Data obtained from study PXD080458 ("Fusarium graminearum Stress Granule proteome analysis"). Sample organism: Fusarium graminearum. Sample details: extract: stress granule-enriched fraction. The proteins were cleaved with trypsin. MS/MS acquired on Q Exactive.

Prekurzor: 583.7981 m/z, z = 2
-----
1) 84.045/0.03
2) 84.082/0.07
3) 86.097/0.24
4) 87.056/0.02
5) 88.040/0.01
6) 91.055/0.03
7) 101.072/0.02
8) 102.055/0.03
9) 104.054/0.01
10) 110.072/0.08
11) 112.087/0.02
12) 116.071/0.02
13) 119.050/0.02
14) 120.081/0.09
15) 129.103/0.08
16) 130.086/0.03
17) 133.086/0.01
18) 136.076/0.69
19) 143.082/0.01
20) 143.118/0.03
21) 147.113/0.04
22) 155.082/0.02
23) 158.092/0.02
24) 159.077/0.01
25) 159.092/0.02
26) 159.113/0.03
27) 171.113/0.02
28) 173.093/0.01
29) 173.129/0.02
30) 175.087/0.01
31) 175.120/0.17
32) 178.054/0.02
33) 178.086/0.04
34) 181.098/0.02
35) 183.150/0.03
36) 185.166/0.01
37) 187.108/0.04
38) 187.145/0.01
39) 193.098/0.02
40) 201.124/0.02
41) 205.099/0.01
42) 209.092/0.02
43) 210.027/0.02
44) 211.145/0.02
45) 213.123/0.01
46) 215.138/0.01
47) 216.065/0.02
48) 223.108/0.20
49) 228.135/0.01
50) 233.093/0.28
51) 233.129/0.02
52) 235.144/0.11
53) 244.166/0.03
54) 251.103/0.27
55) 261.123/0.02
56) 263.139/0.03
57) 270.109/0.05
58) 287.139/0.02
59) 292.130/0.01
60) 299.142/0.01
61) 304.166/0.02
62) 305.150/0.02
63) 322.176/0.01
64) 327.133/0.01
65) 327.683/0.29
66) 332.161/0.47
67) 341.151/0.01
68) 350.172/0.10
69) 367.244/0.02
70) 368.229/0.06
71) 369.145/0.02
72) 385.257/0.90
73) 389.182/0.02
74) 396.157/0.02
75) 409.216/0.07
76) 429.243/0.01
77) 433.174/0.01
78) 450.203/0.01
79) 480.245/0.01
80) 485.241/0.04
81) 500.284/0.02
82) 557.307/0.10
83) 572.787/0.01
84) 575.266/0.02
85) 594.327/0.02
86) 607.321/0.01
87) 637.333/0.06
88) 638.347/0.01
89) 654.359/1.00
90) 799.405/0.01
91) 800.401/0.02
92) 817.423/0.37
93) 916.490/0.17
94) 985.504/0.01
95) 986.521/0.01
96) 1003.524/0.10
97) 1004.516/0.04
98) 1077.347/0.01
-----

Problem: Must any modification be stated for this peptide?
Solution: No, nothing to report.

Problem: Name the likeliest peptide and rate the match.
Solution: YSVYPGDPLR [very high, 99%]

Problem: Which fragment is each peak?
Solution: imm. L/I 86.097; imm. D 88.040; imm. R-NH3 112.087; imm. Y 136.076; internal PG 155.082; y1-NH3 158.092; internal SV-CO 159.113; y1 175.120; internal PL-CO 183.150; internal SV 187.108; internal PL 211.145; a2 223.108; b2-H2O 233.093; internal YP-CO 233.129; internal VY-CO 235.144; b2 251.103; internal YP 261.123; internal VY 263.139; internal PGD 270.109; a3 322.176; y6^2 327.683; b3-H2O 332.161; b3 350.172; y3-H2O 367.244; y3-NH3 368.229; y3 385.257; y7^2 409.216; internal YPGD 433.174; internal PGDPL 480.245; y4 500.284; y5 557.307; y6-NH3 637.333; y6 654.359; y7-H2O 799.405; y7-NH3 800.401; y7 817.423; y8 916.490; y9-H2O 985.504; y9 1003.524

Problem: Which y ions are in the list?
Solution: y1, y3, y4, y5, y6, y7, y8 and y9.

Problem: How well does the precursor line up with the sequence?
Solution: We calculate m/z 583.7957, so the error is +4.2 ppm.